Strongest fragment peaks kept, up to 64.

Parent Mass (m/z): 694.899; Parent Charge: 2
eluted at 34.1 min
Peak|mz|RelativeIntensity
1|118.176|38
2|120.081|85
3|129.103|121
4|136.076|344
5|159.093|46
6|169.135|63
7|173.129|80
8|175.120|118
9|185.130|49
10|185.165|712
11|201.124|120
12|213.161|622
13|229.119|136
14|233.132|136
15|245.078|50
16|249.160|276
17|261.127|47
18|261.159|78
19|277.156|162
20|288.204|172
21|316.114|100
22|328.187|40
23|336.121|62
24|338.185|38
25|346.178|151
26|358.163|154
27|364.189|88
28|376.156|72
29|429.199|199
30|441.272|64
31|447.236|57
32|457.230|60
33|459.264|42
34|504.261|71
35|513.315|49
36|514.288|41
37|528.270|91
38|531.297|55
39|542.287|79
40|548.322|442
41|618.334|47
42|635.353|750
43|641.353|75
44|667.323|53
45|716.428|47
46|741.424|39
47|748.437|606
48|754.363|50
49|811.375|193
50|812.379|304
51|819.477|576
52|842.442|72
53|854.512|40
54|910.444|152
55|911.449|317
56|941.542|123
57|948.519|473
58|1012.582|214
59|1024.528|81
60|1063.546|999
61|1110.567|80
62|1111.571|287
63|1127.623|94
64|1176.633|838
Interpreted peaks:
  136.076 Imm-Y
  173.129 LS-CO internal
  175.120 y1+
  185.130 AL internal
  185.165 a2+
  201.124 LS internal
  213.161 b2+
  229.119 ID internal
  245.078 DE internal
  316.114 DEA internal
  328.187 VID internal
  338.185 y2+
  358.163 IDE internal
  429.199 IDEA internal
  441.272 b4+
  457.230 VIDE internal
  531.297 y4-NH3+
  548.322 y4+
  635.353 y5+
  641.353 b6+
  748.437 y6+
  819.477 y7+
  948.519 y8+
  1063.546 y9+
  1176.633 y10+
Likeliest peptide: LVIDEALSPIYR
Estimated probability: 99%
Theoretical neutral mass: 1387.7711 Da; Cleavages seen: 9 of 11; Protein's organism: Nitratidesulfovibrio vulgaris; Neutral mass: 1387.783 Da; Order taken from the database: L1-V2, P9-I10
Further peaks fit a co-eluting peptide: YLSIVGSYGWGGK, 2+, precursor 693.86. Ions: y3+ 261.159, b2+ 277.156, b3+ 364.189, y4+ 447.236, y5+ 504.261, y6+ 667.323, y8+ 811.375, y9+ 910.444, y11+ 1110.567

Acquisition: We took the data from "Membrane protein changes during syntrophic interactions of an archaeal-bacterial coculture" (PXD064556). Organisms in this study: Nitratidesulfovibrio vulgaris str. Hildenborough and Methanococcus maripaludis S2. Recorded for this sample: material: whole cells; medium: CCMA medium, anaerobic, 37 °C; time: stationary phase. Digestion: trypsin. For these measurements the instrument was Orbitrap Exploris 480 and fragmentation was done by HCD.